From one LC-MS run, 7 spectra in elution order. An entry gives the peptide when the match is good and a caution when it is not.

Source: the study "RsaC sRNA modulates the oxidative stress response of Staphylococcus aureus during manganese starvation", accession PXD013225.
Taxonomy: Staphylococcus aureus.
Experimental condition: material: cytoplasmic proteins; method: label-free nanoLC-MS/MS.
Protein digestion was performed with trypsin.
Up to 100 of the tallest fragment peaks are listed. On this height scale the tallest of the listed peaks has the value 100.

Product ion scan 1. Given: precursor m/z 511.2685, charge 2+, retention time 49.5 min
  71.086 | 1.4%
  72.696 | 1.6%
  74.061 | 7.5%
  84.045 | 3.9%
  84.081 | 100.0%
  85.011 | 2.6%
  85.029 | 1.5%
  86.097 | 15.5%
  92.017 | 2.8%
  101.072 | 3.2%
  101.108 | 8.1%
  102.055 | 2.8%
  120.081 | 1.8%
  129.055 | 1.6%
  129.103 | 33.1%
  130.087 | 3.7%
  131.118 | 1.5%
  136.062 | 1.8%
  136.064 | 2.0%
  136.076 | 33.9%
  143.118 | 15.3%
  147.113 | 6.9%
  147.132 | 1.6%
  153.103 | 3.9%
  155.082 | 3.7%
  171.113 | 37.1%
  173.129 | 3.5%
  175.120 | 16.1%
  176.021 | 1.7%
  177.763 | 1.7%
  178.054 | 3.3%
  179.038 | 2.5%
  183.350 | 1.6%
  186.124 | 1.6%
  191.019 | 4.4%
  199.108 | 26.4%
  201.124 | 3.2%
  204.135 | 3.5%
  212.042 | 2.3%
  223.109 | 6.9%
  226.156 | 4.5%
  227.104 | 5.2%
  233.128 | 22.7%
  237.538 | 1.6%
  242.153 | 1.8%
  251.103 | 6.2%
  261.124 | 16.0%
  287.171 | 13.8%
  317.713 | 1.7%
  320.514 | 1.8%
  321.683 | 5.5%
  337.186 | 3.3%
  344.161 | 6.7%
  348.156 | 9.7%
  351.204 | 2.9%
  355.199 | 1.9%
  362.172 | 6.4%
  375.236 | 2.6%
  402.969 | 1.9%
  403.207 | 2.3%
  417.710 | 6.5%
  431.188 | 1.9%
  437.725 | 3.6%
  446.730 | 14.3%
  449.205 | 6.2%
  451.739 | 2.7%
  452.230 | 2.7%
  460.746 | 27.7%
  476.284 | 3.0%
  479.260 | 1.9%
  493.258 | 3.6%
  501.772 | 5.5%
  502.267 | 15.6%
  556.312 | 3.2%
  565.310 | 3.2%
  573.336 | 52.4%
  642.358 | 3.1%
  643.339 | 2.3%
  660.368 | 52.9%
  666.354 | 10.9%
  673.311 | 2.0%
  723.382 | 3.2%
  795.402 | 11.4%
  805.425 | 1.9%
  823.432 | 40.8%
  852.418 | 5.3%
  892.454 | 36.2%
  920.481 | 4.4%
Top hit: TPYSPTTVR - 99%
Peaks accounted for:
| m/z | ion |
|---|---|
| 74.061 | a1 |
| 136.076 | imm(Y) |
| 171.113 | a2 |
| 173.129 | int(TV-CO) |
| 175.120 | y1 |
| 199.108 | b2 |
| 201.124 | int(TV) |
| 223.109 | int(YS-CO) |
| 233.128 | int(PY-CO) |
| 251.103 | int(YS) |
| 261.124 | int(PY) |
| 287.171 | y5^2 |
| 321.683 | y6-H2O^2 |
| 344.161 | b3-H2O |
| 348.156 | int(PYS) |
| 362.172 | b3 |
| 375.236 | y3 |
| 449.205 | b4 |
| 451.739 | y8-H2O^2 |
| 452.230 | y8-NH3^2 |
| 460.746 | y8^2 |
| 476.284 | y4 |
| 502.267 | precursor-H2O^2 |
| 556.312 | y5-NH3 |
| 573.336 | y5 |
| 642.358 | y6-H2O |
| 643.339 | y6-NH3 |
| 660.368 | y6 |
| 805.425 | y7-H2O |
| 823.432 | y7 |
| 920.481 | y8 |

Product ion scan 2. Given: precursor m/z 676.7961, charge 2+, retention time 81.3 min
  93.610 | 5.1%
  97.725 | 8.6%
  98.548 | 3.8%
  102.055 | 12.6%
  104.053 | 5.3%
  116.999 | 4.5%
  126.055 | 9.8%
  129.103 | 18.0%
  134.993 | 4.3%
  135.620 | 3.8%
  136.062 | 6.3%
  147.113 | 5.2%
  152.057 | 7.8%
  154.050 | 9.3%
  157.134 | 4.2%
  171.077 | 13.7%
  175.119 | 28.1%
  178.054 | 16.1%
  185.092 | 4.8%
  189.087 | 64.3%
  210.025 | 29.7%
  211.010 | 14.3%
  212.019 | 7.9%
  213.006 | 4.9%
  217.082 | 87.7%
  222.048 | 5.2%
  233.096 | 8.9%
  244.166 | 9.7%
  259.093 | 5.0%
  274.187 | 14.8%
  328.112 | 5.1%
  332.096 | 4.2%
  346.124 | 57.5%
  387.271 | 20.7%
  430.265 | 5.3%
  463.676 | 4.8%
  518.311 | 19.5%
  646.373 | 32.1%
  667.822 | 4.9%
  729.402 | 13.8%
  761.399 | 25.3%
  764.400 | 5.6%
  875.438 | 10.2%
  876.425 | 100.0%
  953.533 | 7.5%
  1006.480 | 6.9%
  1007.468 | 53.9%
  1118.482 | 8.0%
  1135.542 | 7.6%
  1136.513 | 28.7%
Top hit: SEEMN(+0.98)DQMLVR - 99%
Peaks accounted for:
| m/z | ion |
|---|---|
| 102.055 | imm(E) |
| 104.053 | imm(M) |
| 175.119 | y1 |
| 189.087 | a2 |
| 217.082 | b2 |
| 259.093 | int(EE) |
| 274.187 | y2 |
| 328.112 | b3-H2O |
| 346.124 | b3 |
| 387.271 | y3 |
| 518.311 | y4 |
| 646.373 | y5 |
| 761.399 | y6 |
| 876.425 | y7 |
| 1007.468 | y8 |
| 1118.482 | y9-H2O |
| 1136.513 | y9 |

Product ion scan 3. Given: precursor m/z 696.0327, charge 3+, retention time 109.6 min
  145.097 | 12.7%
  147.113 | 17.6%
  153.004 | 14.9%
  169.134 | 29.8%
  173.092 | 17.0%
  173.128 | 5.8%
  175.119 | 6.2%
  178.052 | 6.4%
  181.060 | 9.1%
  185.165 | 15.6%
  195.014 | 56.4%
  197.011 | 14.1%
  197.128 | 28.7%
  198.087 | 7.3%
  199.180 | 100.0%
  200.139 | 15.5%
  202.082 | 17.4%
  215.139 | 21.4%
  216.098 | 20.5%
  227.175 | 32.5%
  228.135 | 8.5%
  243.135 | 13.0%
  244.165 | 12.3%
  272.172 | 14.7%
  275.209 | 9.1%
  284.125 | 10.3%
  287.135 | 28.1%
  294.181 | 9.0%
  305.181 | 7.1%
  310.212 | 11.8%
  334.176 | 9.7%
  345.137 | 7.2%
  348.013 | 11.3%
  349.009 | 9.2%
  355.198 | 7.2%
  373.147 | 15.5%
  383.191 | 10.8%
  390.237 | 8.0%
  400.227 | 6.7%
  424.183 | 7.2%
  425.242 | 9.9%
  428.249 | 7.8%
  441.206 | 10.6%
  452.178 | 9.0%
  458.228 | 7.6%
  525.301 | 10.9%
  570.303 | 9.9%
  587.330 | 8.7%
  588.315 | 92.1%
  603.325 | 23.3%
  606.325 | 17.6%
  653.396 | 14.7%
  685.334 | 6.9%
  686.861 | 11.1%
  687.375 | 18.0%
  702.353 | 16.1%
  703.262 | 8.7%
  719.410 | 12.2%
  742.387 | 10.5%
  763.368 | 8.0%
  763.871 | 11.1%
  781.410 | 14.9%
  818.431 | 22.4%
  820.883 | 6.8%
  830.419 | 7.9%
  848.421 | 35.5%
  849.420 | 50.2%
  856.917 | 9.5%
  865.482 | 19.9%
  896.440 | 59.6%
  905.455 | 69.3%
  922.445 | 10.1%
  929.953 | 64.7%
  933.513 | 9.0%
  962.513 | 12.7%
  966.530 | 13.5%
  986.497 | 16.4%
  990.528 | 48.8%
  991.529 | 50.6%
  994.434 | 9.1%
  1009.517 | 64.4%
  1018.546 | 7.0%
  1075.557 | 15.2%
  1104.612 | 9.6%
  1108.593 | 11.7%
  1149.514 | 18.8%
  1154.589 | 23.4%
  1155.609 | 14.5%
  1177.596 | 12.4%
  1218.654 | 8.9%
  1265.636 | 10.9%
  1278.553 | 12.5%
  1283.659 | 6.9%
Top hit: ILYGLNEQGMTPDKSYKK via the M+1 peak - 99%
Peaks accounted for:
| m/z | ion |
|---|---|
| 147.113 | y1 |
| 199.180 | a2 |
| 227.175 | b2 |
| 275.209 | y2 |
| 334.176 | int(LYG) |
| 390.237 | b3 |
| 525.301 | y4 |
| 653.396 | y5 |
| 763.368 | y13^2 |
| 763.871 | y13^2 M+1 |
| 848.421 | y15^2 |
| 865.482 | y7 |
| 929.953 | y16^2 |
| 966.530 | y8 |
| 986.497 | y17^2 |
| 1154.589 | y10 |
| 1265.636 | y11-NH3 |

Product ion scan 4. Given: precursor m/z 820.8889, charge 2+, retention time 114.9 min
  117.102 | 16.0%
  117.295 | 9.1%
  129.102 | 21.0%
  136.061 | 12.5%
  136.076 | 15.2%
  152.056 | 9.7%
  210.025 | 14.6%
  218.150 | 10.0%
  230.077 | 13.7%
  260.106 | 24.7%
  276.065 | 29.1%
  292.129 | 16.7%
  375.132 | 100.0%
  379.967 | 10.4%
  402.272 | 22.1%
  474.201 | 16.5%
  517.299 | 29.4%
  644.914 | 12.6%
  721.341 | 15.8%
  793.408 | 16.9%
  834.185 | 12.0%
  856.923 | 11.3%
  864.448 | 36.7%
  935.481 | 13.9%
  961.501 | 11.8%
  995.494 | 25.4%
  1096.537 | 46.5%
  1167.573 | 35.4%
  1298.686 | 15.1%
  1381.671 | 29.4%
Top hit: VC(+57.02)DVATMAFEN(+0.98)AIAK - 99%
Peaks accounted for:
| m/z | ion |
|---|---|
| 129.102 | y1-H2O |
| 218.150 | y2 |
| 260.106 | b2 |
| 276.065 | int(C(+57.02)D) |
| 375.132 | b3 |
| 402.272 | y4 |
| 474.201 | b4 |
| 517.299 | y5 |
| 793.408 | y7 |
| 864.448 | y8 |
| 995.494 | y9 |
| 1096.537 | y10 |
| 1167.573 | y11 |
| 1381.671 | y13 |

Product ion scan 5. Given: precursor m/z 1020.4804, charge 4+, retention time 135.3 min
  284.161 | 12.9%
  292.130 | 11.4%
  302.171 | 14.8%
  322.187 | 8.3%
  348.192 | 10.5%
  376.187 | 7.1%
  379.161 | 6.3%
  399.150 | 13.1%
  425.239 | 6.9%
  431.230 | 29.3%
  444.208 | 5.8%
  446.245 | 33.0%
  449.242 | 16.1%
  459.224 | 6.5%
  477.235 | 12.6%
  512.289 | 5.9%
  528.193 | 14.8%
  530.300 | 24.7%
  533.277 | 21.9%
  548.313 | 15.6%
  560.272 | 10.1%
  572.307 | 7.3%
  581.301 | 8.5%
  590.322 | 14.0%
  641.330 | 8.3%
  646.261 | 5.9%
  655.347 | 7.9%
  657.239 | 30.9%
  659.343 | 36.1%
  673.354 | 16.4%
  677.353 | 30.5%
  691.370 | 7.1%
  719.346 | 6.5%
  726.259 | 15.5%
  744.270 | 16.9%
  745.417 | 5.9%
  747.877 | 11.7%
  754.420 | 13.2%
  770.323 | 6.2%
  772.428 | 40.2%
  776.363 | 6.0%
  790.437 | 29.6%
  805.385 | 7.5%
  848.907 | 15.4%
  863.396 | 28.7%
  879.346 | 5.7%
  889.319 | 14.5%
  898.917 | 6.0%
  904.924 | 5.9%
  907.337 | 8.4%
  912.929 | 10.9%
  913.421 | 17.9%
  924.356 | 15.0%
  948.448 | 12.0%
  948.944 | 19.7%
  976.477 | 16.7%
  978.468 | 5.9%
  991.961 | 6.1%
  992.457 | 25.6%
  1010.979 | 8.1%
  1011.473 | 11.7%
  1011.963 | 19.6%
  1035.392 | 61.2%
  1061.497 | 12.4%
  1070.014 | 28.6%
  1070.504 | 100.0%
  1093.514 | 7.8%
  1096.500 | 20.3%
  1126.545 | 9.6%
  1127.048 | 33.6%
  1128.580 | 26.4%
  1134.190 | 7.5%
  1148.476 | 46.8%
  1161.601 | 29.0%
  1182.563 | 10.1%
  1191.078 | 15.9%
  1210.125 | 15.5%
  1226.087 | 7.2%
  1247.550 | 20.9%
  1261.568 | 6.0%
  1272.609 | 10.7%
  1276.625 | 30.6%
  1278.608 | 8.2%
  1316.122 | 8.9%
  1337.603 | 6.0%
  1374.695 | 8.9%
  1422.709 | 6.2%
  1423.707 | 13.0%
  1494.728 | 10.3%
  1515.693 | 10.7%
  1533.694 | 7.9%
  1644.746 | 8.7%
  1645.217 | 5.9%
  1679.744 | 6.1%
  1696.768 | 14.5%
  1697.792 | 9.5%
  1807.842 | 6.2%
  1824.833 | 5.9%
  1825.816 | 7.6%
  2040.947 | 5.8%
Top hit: TVTFVELPGDEEESYQIVGSAESDAFN(+0.98)GKISNESPMAK via the M+2 peak - 90%
Peaks accounted for:
| m/z | ion |
|---|---|
| 284.161 | b3-H2O |
| 292.130 | int(YQ) |
| 302.171 | b3 |
| 348.192 | int(VTF) |
| 376.187 | int(FVE) |
| 379.161 | int(SYQ) |
| 399.150 | int(PGDE) |
| 431.230 | b4-H2O |
| 444.208 | int(ISNE) |
| 446.245 | y4 |
| 449.242 | b4 |
| 477.235 | int(TFVE) |
| 528.193 | int(PGDEE) |
| 530.300 | b5-H2O |
| 533.277 | y5 |
| 548.313 | b5 |
| 572.307 | y11-H2O^2 |
| 581.301 | y11^2 |
| 657.239 | int(PGDEEE) |
| 659.343 | b6-H2O |
| 677.353 | b6 |
| 747.877 | y14^2 |
| 772.428 | b7-H2O |
| 776.363 | y7 |
| 790.437 | b7 |
| 805.385 | y15^2 |
| 848.907 | y16^2 |
| 863.396 | y8 |
| 904.924 | y17-NH3^2 |
| 913.421 | y17^2 |
| 948.944 | y18^2 |
| 976.477 | y9 |
| 992.457 | y19^2 |
| 1011.963 | y20-H2O^2 |
| 1061.497 | y21-H2O^2 |
| 1070.504 | y21^2 |
| 1096.500 | y31^3 |
| 1127.048 | y22^2 |
| 1134.190 | y32^3 |
| 1161.601 | y11 |
| 1182.563 | y23-NH3^2 |
| 1191.078 | y23^2 |
| 1272.609 | y24^2 |
| 1276.625 | y12 |
| 1316.122 | y25^2 |
| 1423.707 | y13 |
| 1494.728 | y14 |
| 1515.693 | b14-H2O |
| 1533.694 | b14 |
| 1679.744 | y16-NH3 |
| 1696.768 | b15 |
| 1807.842 | y17-H2O |
| 1824.833 | b16 |
| 1825.816 | y17 |
| 2040.947 | y20 |

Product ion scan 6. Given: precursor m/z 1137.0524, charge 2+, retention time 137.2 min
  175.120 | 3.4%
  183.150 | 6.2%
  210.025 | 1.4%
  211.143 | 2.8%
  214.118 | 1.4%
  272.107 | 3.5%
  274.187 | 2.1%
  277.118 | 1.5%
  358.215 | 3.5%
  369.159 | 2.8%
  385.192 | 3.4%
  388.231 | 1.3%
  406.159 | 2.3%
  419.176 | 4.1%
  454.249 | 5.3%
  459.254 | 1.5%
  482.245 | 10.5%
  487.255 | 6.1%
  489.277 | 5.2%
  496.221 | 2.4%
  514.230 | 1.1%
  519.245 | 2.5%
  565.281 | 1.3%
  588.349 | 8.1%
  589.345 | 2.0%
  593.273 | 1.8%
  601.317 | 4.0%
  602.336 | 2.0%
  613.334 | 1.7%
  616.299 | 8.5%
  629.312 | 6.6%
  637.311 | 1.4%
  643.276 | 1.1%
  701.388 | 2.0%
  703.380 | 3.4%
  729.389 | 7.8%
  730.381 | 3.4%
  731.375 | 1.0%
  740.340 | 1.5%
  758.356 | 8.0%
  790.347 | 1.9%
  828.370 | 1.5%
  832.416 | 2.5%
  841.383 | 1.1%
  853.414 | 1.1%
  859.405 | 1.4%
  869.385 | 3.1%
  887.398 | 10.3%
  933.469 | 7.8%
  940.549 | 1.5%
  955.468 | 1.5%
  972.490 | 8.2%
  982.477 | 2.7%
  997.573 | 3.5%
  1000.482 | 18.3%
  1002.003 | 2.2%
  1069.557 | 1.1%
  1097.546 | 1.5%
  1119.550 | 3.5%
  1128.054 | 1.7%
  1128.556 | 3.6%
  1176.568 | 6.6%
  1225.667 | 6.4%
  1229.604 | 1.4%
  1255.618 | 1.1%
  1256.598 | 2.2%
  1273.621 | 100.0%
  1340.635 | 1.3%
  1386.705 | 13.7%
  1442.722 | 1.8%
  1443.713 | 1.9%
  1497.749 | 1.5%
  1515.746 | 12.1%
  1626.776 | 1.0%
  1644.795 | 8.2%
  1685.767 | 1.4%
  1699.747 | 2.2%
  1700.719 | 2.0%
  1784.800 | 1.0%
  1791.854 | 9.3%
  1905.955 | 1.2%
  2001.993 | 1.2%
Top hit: C(+39.99)KPIFEELPGWTEDVTNVR - 75%
Peaks accounted for:
| m/z | ion |
|---|---|
| 175.120 | y1 |
| 183.150 | int(PI-CO) |
| 211.143 | int(PI) |
| 214.118 | int(NV) |
| 272.107 | b2 |
| 274.187 | y2 |
| 277.118 | int(FE) |
| 358.215 | int(PIF) |
| 369.159 | b3 |
| 388.231 | y3 |
| 406.159 | int(FEE) |
| 454.249 | a4 |
| 482.245 | b4 |
| 487.255 | int(PIFE) |
| 489.277 | y4 |
| 519.245 | int(IFEE) |
| 588.349 | y5 |
| 601.317 | a5 |
| 616.299 | int(PIFEE) |
| 629.312 | b5 |
| 637.311 | y11^2 |
| 703.380 | y6 |
| 740.340 | b6-H2O |
| 758.356 | b6 |
| 832.416 | y7 |
| 859.405 | a7 |
| 869.385 | b7-H2O |
| 887.398 | b7 |
| 933.469 | y8 |
| 972.490 | a8 |
| 982.477 | b8-H2O |
| 1000.482 | b8 |
| 1097.546 | b9 |
| 1119.550 | y9 |
| 1128.054 | precursor-H2O^2 |
| 1128.556 | precursor-H2O^2 M+1 |
| 1176.568 | y10 |
| 1255.618 | y11-H2O |
| 1256.598 | y11-NH3 |
| 1273.621 | y11 |
| 1340.635 | b11 |
| 1386.705 | y12 |
| 1497.749 | y13-H2O |
| 1515.746 | y13 |
| 1626.776 | y14-H2O |
| 1644.795 | y14 |
| 1685.767 | b14 |
| 1784.800 | b15 |
| 1791.854 | y15 |
| 2001.993 | y17 |

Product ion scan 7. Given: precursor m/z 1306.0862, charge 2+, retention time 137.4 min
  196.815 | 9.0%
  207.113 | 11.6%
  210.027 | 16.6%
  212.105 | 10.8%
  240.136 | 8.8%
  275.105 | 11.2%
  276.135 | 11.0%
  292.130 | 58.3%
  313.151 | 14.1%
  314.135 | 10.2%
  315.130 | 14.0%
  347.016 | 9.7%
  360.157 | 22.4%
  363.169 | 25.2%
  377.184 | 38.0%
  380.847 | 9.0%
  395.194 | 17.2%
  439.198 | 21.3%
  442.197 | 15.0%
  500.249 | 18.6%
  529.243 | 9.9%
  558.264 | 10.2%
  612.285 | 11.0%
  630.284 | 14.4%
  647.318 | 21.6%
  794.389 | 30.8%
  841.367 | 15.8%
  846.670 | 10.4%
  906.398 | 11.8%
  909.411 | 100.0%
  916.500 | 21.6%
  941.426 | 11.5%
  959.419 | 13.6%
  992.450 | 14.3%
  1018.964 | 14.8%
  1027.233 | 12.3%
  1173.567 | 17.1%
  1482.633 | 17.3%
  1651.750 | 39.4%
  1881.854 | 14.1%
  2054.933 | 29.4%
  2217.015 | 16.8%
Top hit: GKENAFFDPNTEMGLTETAYQFT - 90%
Peaks accounted for:
| m/z | ion |
|---|---|
| 212.105 | int(PN) |
| 276.135 | int(QF) |
| 292.130 | int(YQ) |
| 313.151 | int(PNT) |
| 315.130 | int(ENA) |
| 360.157 | int(FDP) |
| 363.169 | int(AYQ) |
| 377.184 | y3-H2O |
| 395.194 | y3 |
| 439.198 | int(YQF) |
| 442.197 | int(PNTE) |
| 500.249 | b5 |
| 558.264 | y4 |
| 630.284 | b6-NH3 |
| 647.318 | b6 |
| 794.389 | b7 |
| 841.367 | y7-H2O |
| 909.411 | b8 |
| 941.426 | b17^2 |
| 1018.964 | b19-NH3^2 |
| 1651.750 | b15 |
| 1881.854 | b17 |
| 2217.015 | b20 |